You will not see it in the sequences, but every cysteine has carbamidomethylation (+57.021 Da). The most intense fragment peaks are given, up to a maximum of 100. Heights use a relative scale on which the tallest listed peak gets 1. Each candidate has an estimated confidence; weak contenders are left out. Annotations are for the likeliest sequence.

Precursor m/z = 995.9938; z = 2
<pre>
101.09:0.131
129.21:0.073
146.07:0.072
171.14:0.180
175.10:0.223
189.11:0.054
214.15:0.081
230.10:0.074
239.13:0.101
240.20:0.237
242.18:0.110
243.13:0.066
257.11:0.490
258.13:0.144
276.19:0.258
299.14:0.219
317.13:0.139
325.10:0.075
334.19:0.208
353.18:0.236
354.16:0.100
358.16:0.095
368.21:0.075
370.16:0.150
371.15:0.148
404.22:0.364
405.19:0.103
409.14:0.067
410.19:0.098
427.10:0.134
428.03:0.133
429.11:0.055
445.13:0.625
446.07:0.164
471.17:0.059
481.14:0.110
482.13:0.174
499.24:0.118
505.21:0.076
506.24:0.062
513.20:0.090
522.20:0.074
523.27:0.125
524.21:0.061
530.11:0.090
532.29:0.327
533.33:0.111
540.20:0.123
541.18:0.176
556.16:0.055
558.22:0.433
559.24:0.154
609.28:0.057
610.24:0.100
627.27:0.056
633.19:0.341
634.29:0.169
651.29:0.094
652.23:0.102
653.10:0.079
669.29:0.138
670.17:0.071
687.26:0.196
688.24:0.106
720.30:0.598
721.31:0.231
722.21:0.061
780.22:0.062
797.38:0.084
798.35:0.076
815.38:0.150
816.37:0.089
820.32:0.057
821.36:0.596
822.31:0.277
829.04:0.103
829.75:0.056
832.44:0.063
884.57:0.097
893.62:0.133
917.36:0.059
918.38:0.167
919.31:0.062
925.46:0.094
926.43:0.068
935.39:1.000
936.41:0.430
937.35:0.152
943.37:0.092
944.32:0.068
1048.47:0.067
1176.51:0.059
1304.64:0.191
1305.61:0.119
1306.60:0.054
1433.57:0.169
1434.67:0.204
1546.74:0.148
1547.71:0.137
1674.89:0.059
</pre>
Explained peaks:
  175.10 y1+ +R
  276.19 y2+ +T
  404.22 y3+ +Q
  532.29 y4+ +Q
  633.19 y5+ +T
  720.30 y6+ +S
  821.36 y7+ +T
  935.39 y8+ +N
  1048.47 y9+ +L
  1176.51 y10+ +Q
  1304.64 y11+ +Q
  1433.57 y12+ +Q[Deamidated]
  1546.74 y13+ +L
  1674.89 y14+ +Q
  189.11 b2+ +ST
  317.13 b3+ +Q
  445.13 b4+ +Q
  558.22 b5+ +L
  687.26 b6+ +Q[Deamidated]
  815.38 b7+ +Q
  943.37 b8+ +Q
  917.36 y8-H2O+
  918.38 y8-NH3+
  829.04 y14-H2O++
  171.14 b2-H2O+
  299.14 b3-H2O+
  427.10 b4-H2O+
  540.20 b5-H2O+
  541.18 b5-NH3+
  669.29 b6-H2O+
  797.38 b7-H2O+
  925.46 b8-H2O+
  405.19 y3+ isotope
  446.07 b4+ isotope
  533.33 y4+ isotope
  559.24 b5+ isotope
  634.29 y5+ isotope
  688.24 b6+ isotope
  721.31 y6+ isotope
  816.37 b7+ isotope
  822.31 y7+ isotope
  919.31 y8-NH3+ isotope
  936.41 y8+ isotope
  944.32 b8+ isotope
  1305.61 y11+ isotope
  1547.71 y13+ isotope
Ranked matches:
1) STQQLQ[Deamidated]QQLNTSTQQTR	0.98
Elemental formula: C79H135N27O33
Precursor error: +0.7 ppm
Matched intensity: 63%
Bond coverage: 15 of 16
Residues whose order the peaks leave open: S1-T2

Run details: Enzyme used for proteolysis: trypsin. Fragmentation: HCD. Fragment tolerance: 0.5 m/z.